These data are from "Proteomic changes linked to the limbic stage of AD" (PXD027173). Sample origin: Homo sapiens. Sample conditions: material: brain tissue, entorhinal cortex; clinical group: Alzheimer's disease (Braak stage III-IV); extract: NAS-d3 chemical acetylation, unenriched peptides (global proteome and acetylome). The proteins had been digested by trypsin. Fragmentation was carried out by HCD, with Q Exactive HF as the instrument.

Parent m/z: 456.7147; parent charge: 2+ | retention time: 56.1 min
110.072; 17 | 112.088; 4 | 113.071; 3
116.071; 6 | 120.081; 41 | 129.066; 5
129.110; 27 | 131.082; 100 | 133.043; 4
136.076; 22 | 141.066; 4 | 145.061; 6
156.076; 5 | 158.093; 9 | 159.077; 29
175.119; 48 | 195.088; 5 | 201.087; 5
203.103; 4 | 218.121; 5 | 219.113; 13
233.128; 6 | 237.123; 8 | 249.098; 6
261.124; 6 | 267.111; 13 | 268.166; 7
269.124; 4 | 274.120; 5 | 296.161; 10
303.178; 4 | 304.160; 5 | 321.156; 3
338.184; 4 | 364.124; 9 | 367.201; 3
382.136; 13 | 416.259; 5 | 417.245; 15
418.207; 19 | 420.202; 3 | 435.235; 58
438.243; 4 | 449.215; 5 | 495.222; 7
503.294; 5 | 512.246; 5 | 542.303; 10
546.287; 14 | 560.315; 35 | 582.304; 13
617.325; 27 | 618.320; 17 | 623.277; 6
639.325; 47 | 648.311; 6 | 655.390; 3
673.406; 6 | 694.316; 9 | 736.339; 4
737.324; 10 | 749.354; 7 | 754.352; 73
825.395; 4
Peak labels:
- y1 +R, 175.12
- y2 +Y, 338.18
- y3 +P, 435.24
- y4 +F, 582.30
- y5 +G, 639.33
- y6 +N(+0.98), 754.35
- y7 +A, 825.40
- b2 +SA, 159.08
- y1-NH3, 158.09
- y2-NH3, 321.16
- y3-NH3, 418.21
- y6-NH3, 737.32
- b2-H2O, 141.07
- a2, 131.08
- int. PY-CO, 233.13
- int. PY, 261.12
- R-NH3 immonium, 112.09
- F immonium, 120.08
- Y immonium, 136.08
Best hit: SAN(+0.98)GFPYR
Match confidence: 99%
Molecular formula: C41H57N11O13
Precursor mass error: +1.2 ppm
Explained intensity: 56%
Taxon: Homo sapiens
Neutral mass: 911.415 Da